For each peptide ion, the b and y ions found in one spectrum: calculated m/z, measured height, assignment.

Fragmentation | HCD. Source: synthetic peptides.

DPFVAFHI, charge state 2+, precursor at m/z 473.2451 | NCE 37
m/z: 132.102 | I: 2 <y1+>
m/z: 213.087 | I: 28 <b2+>
m/z: 269.161 | I: 100 <y2+>
m/z: 360.155 | I: 17 <b3+>
m/z: 415.732 | I: 1 <y7++>
m/z: 416.229 | I: 20 <y3+>
m/z: 459.224 | I: 3 <b4+>
m/z: 487.266 | I: 18 <y4+>
m/z: 530.261 | I: 3 <b5+>
m/z: 586.335 | I: 16 <y5+>
m/z: 733.403 | I: 11 <y6+>

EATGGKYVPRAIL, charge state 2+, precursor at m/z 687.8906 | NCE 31
m/z: 132.102 | I: 3 <y1+>
m/z: 201.087 | I: 16 <b2+>
m/z: 245.186 | I: 3 <y2+>
m/z: 302.135 | I: 6 <b3+>
m/z: 359.156 | I: 3 <b4+>
m/z: 416.178 | I: 8 <b5+>
m/z: 472.324 | I: 3 <y4+>
m/z: 480.305 | I: 9 <y8++>
m/z: 508.816 | I: 9 <y9++>
m/z: 530.283 | I: 8 <b10++>
m/z: 537.327 | I: 33 <y10++>
m/z: 544.273 | I: 8 <b6+>
m/z: 565.801 | I: 13 <b11++>
m/z: 569.377 | I: 100 <y5+>
m/z: 587.851 | I: 90 <y11++>
m/z: 622.343 | I: 41 <b12++>
m/z: 623.369 | I: 32 <y12++>
m/z: 668.445 | I: 49 <y6+>
m/z: 707.336 | I: 15 <b7+>
m/z: 806.404 | I: 20 <b8+>
m/z: 831.509 | I: 94 <y7+>
m/z: 959.604 | I: 14 <y8+>
m/z: 1016.625 | I: 17 <y9+>
m/z: 1073.647 | I: 24 <y10+>
m/z: 1174.694 | I: 12 <y11+>

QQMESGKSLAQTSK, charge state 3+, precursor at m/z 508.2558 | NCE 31
m/z: 147.113 | I: 19 <y1+>
m/z: 234.145 | I: 19 <y2+>
m/z: 257.124 | I: 8 <b2+>
m/z: 267.648 | I: 2 <y5++>
m/z: 324.190 | I: 2 <y6++>
m/z: 335.193 | I: 25 <y3+>
m/z: 431.753 | I: 8 <y8++>
m/z: 460.264 | I: 17 <y9++>
m/z: 463.251 | I: 17 <y4+>
m/z: 503.780 | I: 100 <y10++>
m/z: 534.288 | I: 72 <y5+>
m/z: 568.301 | I: 51 <y11++>
m/z: 633.822 | I: 87 <y12++>
m/z: 645.311 | I: 8 <b12++>
m/z: 647.372 | I: 28 <y6+>
m/z: 697.851 | I: 6 <y13++>
m/z: 734.404 | I: 72 <y7+>
m/z: 862.499 | I: 4 <y8+>
m/z: 919.521 | I: 4 <y9+>
m/z: 1006.553 | I: 6 <y10+>

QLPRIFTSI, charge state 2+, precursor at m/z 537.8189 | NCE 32
m/z: 132.102 | I: 14 <y1+>
m/z: 219.134 | I: 19 <y2+>
m/z: 242.150 | I: 7 <b2+>
m/z: 320.182 | I: 2 <y3+>
m/z: 472.272 | I: 3 <b8++>
m/z: 608.388 | I: 2 <b5+>
m/z: 736.435 | I: 2 <y6+>
m/z: 755.456 | I: 5 <b6+>
m/z: 833.488 | I: 100 <y7+>
m/z: 856.504 | I: 6 <b7+>
m/z: 943.536 | I: 6 <b8+>
m/z: 946.572 | I: 3 <y8+>

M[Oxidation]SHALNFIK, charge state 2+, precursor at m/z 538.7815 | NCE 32
m/z: 147.113 | I: 80 <y1+>
m/z: 235.075 | I: 12 <b2+>
m/z: 260.197 | I: 25 <y2+>
m/z: 261.158 | I: 8 <y4++>
m/z: 335.652 | I: 9 <b6++>
m/z: 372.134 | I: 16 <b3+>
m/z: 407.265 | I: 9 <y3+>
m/z: 409.187 | I: 9 <b7++>
m/z: 421.748 | I: 100 <y7++>
m/z: 443.171 | I: 16 <b4+>
m/z: 465.264 | I: 18 <y8++>
m/z: 521.308 | I: 12 <y4+>
m/z: 556.255 | I: 15 <b5+>
m/z: 634.392 | I: 26 <y5+>
m/z: 670.298 | I: 52 <b6+>
m/z: 705.429 | I: 53 <y6+>
m/z: 817.366 | I: 88 <b7+>
m/z: 842.488 | I: 27 <y7+>
m/z: 929.520 | I: 11 <y8+>
m/z: 930.450 | I: 17 <b8+>

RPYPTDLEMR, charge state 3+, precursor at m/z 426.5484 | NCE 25
m/z: 175.119 | I: 16 <y1+>
m/z: 254.161 | I: 100 <b2+>
m/z: 257.642 | I: 2 <b4++>
m/z: 274.647 | I: 11 <y4++>
m/z: 306.159 | I: 68 <y2+>
m/z: 308.166 | I: 3 <b5++>
m/z: 417.224 | I: 94 <b3+>
m/z: 431.210 | I: 11 <y7++>
m/z: 435.202 | I: 85 <y3+>
m/z: 512.742 | I: 3 <y8++>
m/z: 548.286 | I: 50 <y4+>
m/z: 615.325 | I: 7 <b5+>
m/z: 663.313 | I: 56 <y5+>
m/z: 730.352 | I: 53 <b6+>
m/z: 764.361 | I: 20 <y6+>
m/z: 861.413 | I: 4 <y7+>

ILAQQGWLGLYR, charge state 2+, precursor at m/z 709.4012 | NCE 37
m/z: 175.119 | I: 40 <y1+>
m/z: 227.175 | I: 88 <b2+>
m/z: 298.213 | I: 15 <b3+>
m/z: 338.182 | I: 21 <y2+>
m/z: 426.271 | I: 2 <b4+>
m/z: 451.266 | I: 8 <y3+>
m/z: 508.288 | I: 66 <y4+>
m/z: 621.372 | I: 43 <y5+>
m/z: 807.451 | I: 30 <y6+>
m/z: 864.473 | I: 100 <y7+>
m/z: 992.531 | I: 59 <y8+>
m/z: 1120.590 | I: 21 <y9+>
m/z: 1191.627 | I: 58 <y10+>
m/z: 1304.711 | I: 6 <y11+>

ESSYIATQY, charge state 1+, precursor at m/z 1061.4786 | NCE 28
m/z: 182.081 | I: 5 <y1+>
m/z: 217.082 | I: 9 <b2+>
m/z: 304.114 | I: 33 <b3+>
m/z: 310.140 | I: 56 <y2+>
m/z: 411.187 | I: 47 <y3+>
m/z: 467.177 | I: 100 <b4+>
m/z: 482.225 | I: 26 <y4+>
m/z: 580.261 | I: 64 <b5+>
m/z: 595.309 | I: 20 <y5+>
m/z: 651.298 | I: 36 <b6+>
m/z: 752.346 | I: 18 <b7+>
m/z: 758.372 | I: 5 <y6+>
m/z: 880.405 | I: 11 <b8+>

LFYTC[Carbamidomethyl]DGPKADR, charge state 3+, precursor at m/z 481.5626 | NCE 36
m/z: 175.119 | I: 39 <y1+>
m/z: 261.160 | I: 11 <b2+>
m/z: 290.146 | I: 7 <y2+>
m/z: 293.669 | I: 4 <y5++>
m/z: 322.180 | I: 33 <y6++>
m/z: 361.183 | I: 21 <y3+>
m/z: 379.693 | I: 9 <y7++>
m/z: 459.709 | I: 42 <y8++>
m/z: 489.278 | I: 7 <y4+>
m/z: 510.232 | I: 58 <y9++>
m/z: 586.331 | I: 24 <y5+>
m/z: 591.764 | I: 19 <y10++>
m/z: 643.352 | I: 100 <y6+>
m/z: 665.298 | I: 2 <y11++>
m/z: 758.379 | I: 40 <y7+>
m/z: 918.410 | I: 40 <y8+>
m/z: 1019.457 | I: 23 <y9+>